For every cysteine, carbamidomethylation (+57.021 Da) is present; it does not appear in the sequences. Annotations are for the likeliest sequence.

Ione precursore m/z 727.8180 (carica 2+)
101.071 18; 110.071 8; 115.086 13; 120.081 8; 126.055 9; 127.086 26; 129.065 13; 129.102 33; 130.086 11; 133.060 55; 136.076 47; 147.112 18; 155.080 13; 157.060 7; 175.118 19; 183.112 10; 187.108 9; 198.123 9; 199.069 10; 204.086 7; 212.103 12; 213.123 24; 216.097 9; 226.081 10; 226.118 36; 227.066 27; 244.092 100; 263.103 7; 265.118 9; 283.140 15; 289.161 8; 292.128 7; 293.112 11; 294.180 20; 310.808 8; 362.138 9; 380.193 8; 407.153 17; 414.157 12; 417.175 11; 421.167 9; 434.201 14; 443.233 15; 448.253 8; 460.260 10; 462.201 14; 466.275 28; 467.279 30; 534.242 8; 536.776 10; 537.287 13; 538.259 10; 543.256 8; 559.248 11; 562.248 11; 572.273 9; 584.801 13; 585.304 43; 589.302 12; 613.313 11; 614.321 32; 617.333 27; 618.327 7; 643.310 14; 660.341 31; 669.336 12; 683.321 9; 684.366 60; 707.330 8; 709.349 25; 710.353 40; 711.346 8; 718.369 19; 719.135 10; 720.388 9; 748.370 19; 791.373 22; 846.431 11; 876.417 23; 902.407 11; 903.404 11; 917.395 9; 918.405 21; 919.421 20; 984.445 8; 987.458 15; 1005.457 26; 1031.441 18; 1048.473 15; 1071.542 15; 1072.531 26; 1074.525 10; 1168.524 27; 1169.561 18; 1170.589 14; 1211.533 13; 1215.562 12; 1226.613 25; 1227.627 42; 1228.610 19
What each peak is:
y1 +R: 175.118
y2 +N: 289.161
y3 +K[Carbamyl]: 460.260
y4 +E: 589.302
y5 +A: 660.341
y6 +M: 791.373
y7 +Q: 919.421
y8 +E: 1048.473
y9 +Y: 1211.533
b2 +DQ: 244.092
b3 +Y: 407.153
y3-17: 443.233
y4-17: 572.273
y5-17: 643.310
y7-17: 902.407
y8-17: 1031.441
b2-18: 226.081
b2-17: 227.066
a2: 216.097
int(QYE): 421.167
Imm-Q: 101.071
Imm-Y: 136.076
y7-17+i: 903.404
Potential peptides:
#1 DQYEQMAEK[Carbamyl]NR | 0.90
Elemental formula: C58H91N19O23S
Calculated monoisotopic mass: 1453.6256 Da
Precursor mass error: -2.8 ppm
Intensity explained: 27%
Bond coverage: 9 of 10
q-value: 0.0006
Protein match: Keratin, type I cytoskeletal 16 (KRT16, P08779)
Taxon: Homo sapiens
Precursor neutral mass: 1453.621 Da
Stretches of unproven order: D1-Q2

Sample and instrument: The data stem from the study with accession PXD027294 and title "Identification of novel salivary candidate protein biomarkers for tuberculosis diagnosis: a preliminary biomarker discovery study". The sample was prepared from Homo sapiens. Conditions of this sample: material: saliva. The peptides result from digestion with trypsin. Instrument: Q Exactive, HCD.